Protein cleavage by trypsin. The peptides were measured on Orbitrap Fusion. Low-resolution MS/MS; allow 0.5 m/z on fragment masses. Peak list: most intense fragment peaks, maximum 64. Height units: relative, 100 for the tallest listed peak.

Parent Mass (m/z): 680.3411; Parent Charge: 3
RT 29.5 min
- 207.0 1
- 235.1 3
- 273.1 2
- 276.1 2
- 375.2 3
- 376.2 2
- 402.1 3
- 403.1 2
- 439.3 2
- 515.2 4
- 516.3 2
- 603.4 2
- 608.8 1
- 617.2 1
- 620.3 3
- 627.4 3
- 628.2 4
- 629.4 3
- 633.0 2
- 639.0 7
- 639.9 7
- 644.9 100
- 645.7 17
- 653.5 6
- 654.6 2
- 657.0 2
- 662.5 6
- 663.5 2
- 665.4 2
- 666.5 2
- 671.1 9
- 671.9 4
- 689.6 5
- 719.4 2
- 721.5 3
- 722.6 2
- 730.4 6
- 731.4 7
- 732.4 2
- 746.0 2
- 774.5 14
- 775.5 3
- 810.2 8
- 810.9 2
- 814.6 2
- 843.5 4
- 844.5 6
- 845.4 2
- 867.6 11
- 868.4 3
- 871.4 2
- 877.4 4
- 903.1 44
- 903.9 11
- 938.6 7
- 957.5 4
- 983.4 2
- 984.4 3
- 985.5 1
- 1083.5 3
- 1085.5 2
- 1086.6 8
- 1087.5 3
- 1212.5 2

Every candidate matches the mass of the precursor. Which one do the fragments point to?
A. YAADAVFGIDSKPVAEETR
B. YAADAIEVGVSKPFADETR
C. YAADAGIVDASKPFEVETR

Result: C, YAADAGIVDASKPFEVETR. b and y ions that find a matching peak: 8 for A, 9 for B and 14 for C.

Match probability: 0.98
What each peak is:
235.1  b2
276.1  y2
662.5  b7
663.5  b7 isotope
689.6  y12^2
774.5  y14^2
810.2  y15^2
867.6  y16^2
877.4  y7
903.1  y17^2
938.6  y18^2